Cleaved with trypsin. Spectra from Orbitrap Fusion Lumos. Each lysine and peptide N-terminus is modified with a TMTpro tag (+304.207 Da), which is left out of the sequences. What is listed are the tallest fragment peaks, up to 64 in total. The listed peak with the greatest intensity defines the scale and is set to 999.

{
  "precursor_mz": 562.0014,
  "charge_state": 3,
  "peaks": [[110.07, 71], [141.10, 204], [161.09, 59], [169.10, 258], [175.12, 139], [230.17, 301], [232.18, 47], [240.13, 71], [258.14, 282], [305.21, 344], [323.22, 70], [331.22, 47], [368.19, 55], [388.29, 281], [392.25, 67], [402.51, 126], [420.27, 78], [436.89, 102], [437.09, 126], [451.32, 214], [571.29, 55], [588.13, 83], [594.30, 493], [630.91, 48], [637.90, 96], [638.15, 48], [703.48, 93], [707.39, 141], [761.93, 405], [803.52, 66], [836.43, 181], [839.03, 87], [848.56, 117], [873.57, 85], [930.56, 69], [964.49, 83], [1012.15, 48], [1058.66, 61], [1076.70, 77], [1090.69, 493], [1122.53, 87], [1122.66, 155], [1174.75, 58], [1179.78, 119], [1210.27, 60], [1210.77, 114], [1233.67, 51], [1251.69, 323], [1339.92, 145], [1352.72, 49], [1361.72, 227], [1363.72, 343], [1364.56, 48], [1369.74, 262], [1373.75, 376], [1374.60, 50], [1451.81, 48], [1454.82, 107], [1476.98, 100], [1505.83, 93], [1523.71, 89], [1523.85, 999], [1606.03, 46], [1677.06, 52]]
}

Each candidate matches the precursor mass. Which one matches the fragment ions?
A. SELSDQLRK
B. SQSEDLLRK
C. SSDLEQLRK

(C)
b and y ion matches: 6 for A, 4 for B and 9 for C.

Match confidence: 99%
What each peak is: y6 1090.69 | b3 594.30 | whole tag 305.21 | y1 451.32 | b5 836.43 | b4 707.39 | y4 848.56 | y3-NH3 703.48 | b6 964.49 | b1 392.25 | b8 1233.67